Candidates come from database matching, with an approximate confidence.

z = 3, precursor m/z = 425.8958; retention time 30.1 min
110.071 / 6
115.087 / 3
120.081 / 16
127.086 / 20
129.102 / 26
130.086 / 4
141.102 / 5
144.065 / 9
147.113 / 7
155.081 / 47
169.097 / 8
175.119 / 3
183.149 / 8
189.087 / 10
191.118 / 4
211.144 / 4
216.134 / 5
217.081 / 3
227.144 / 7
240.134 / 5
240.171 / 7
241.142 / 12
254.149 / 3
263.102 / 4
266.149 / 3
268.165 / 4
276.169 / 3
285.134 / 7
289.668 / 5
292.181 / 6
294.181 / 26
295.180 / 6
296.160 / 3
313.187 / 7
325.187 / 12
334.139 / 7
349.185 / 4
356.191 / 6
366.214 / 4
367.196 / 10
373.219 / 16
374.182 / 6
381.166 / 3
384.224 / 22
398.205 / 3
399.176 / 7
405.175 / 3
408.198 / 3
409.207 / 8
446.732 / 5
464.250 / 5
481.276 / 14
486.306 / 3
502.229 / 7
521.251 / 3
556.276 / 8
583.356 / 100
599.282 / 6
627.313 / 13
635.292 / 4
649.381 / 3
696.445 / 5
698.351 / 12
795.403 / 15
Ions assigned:
129.102,y1-H2O
294.181,y2
384.224,b4
120.081,F immonium
795.403,y7
481.276,b5
627.313,y5
241.142,b5 2+
325.187,b7 2+
698.351,y6
367.196,b4-NH3
556.276,y4
409.207,y3
334.139,int(AFD)
147.113,y1
502.229,int(PAAFD)
313.187,b3
599.282,int(PPAAFD)
446.732,y8 2+
289.668,b6 2+
216.134,b2
240.134,int(PAA)
464.250,b5-NH3
366.214,b4-H2O
130.086,y1-NH3
405.175,int(AAFD)
276.169,y2-H2O
266.149,int(PAP)
398.205,y7 2+
296.160,b3-NH3
Best candidate: SKPAPPAAFDFK
Estimated probability: 0.99
Modifications: none
Chemical formula: C61H90N14O16
Precursor error: -0.3 ppm
Explained intensity: 45%
Bonds covered: 10 of 11
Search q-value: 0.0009
Protein's organism: Diaphorina citri
Neutral mass: 1274.666 Da

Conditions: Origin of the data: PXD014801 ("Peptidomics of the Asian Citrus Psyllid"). The biological source of the sample is Diaphorina citri. Enzyme: none (no digestion step). MS/MS acquired on Orbitrap Fusion Lumos.